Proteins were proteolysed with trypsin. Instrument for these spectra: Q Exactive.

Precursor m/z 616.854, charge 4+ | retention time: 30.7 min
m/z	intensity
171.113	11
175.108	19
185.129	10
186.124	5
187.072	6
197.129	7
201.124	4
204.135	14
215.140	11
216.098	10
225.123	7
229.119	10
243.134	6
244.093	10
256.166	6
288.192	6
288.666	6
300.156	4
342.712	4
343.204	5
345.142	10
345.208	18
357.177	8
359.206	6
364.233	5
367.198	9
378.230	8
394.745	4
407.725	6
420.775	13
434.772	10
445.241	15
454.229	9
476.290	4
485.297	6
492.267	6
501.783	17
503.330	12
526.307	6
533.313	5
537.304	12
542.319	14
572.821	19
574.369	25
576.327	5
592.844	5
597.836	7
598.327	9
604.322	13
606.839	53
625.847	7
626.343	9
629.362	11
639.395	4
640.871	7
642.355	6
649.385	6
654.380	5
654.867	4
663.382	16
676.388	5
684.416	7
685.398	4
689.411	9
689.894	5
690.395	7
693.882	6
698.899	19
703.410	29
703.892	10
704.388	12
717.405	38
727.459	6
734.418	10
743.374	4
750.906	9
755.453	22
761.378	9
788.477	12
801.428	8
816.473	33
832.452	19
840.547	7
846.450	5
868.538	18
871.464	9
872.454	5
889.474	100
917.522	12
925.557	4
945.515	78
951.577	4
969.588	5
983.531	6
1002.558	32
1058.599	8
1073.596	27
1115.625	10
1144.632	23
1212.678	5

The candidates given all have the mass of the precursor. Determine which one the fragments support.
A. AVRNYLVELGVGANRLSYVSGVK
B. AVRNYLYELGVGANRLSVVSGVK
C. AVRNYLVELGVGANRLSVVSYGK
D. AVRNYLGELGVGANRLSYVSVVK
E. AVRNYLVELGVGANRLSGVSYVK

Option: C; peptide: AVRNYLVELGVGANRLSVVSYGK.

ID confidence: 0.90
Peak labels: {"945.515": "b(8)", "717.405": "b(6)", "816.473": "b(7)", "204.135": "y(2)", "604.322": "b(5)", "788.477": "a(7)", "917.522": "a(8)", "704.388": "y(14)^2 isotope", "171.113": "b(2)", "703.892": "y(14)^2", "1115.625": "b(10)", "454.229": "y(4)", "689.411": "a(6)", "626.343": "y(12)^2 isotope", "367.198": "y(3)", "1058.599": "b(9)", "625.847": "y(12)^2", "359.206": "b(6)^2", "186.124": "y(2)-H2O", "576.327": "a(5)", "300.156": "int(ELG)"}